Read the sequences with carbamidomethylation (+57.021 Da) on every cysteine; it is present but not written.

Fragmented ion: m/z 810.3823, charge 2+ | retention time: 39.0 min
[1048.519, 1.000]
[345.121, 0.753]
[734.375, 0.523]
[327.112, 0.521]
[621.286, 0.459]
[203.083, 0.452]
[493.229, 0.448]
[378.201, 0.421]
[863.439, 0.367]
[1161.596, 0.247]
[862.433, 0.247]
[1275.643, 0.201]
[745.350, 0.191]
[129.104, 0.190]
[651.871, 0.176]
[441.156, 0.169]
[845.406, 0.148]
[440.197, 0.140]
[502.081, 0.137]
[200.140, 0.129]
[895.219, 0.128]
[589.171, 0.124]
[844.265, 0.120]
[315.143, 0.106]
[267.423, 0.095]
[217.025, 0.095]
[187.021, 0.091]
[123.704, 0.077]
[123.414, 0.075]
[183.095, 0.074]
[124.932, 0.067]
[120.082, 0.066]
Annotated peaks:
378.201  y4
493.229  y5 +D
621.286  y6 +Q
734.375  y7 +I
862.433  y8 +Q
1048.519  y9 +W
1161.596  y10 +I
1275.643  y11 +N
345.121  b2 +(carb)-N(deam)W
129.104  y1-H2O
845.406  y8-NH3
327.112  b2-H2O
441.156  b3-H2O
Matches:
1) (carb)-N(deam)WNIWQIQDSSGK - 99%
Modified residues: carbamylation on the N-terminus and deamidation on N1 | Calculated mass: 1618.7376 Da | Share of listed intensity explained: 66% | Cleavages seen: 8 of 12 | Stretches of unproven order: N1-W2, S10-K13

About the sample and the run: The sample is from Homo sapiens. Protease used: trypsin. Spectra were acquired by HCD fragmentation.